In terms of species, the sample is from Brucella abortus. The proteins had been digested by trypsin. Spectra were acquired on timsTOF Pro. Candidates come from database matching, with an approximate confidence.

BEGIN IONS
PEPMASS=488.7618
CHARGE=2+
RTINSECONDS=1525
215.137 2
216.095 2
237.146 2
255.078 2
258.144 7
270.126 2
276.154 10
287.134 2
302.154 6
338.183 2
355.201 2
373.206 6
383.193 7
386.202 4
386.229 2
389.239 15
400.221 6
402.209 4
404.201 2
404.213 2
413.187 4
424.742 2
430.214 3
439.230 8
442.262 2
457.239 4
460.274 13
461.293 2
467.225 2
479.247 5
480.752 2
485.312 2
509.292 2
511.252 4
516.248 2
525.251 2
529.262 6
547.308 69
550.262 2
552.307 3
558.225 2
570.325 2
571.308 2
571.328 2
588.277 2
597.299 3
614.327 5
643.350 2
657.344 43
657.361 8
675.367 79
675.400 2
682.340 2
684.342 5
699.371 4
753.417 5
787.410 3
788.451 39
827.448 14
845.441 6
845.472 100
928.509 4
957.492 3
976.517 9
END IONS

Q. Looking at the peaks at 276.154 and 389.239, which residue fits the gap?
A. Observed difference: 113.085. Matching residue: leucine or isoleucine (L/I). Residue mass: 113.084.

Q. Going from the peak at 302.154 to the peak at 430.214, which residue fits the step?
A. Between the peaks lies a gap of 128.060, matching glutamine (Q), for which the residue mass is 128.059.

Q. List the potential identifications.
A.
#1 MGLQSALEK (0.99)

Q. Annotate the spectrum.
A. y8+ (845.472), y6+ (675.367), y5+ (547.308), y7+ (788.451), y3+ (389.239), y4+ (460.274), y2+ (276.154), p+ (976.517), y6-H2O+ (657.361), y2-H2O+ (258.144), internal-LQSA (400.221), b3+ (302.154), b7-NH3+ (684.342), internal-GLQS (386.202), b4-NH3+ (413.187), b4+ (430.214), internal-QS (216.095), y4-H2O+ (442.262), internal-QSA (287.134), b6+ (588.277), y6++ (338.183)

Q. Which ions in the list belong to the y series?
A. y2, y3, y4, y5, y6, y7 and y8.

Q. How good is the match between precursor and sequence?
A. The m/z calculates to 488.7602, so the error is +3.2 ppm.

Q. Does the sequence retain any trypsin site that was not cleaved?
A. No.

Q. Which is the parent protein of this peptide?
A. Chaperone protein ClpB (clpB, Q57B27), residues 62 to 70.